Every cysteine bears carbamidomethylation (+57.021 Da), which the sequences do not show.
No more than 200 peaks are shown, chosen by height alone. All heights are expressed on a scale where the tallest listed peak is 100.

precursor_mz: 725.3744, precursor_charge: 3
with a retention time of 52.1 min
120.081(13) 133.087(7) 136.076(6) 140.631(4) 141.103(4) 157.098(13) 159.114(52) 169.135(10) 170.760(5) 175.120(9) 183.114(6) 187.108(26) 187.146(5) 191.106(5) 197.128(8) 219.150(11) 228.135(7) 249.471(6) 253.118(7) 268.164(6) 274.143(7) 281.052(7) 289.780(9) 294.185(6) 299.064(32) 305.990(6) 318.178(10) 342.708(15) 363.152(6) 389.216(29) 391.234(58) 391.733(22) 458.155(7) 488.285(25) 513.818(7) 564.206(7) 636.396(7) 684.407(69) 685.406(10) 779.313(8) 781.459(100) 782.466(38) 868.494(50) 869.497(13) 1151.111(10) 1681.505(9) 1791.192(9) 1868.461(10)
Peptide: SVSGLDSFGN(+0.98)LEVSPPVVANGK
Confidence: high
Elemental formula: C95H152N24O34
Monoisotopic mass: 2173.0903 Da
Precursor error: +5.1 ppm
Bond coverage: 8 of 21
Species: Homo sapiens
Precursor neutral mass: 2173.101 Da
Residues whose order the peaks leave open: S1-V2, G4-V13, P16-V17, N20-K22
Assigned peaks:
Imm-F: 120.081
a2: 159.114
int(PV-CO): 169.135
b2: 187.108
int(PV): 197.128
b3: 274.143
int(PPV): 294.185
y3: 318.178
y7^2+: 342.708
y4: 389.216
y8^2+: 391.234
y8^2+ isotope: 391.733
y5: 488.285
y7: 684.407
y7 isotope: 685.406
y8: 781.459
y8 isotope: 782.466
y9: 868.494
y9 isotope: 869.497

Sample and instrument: The sample was obtained from Homo sapiens. The peptides result from digestion with trypsin. Note that fragmentation was by HCD.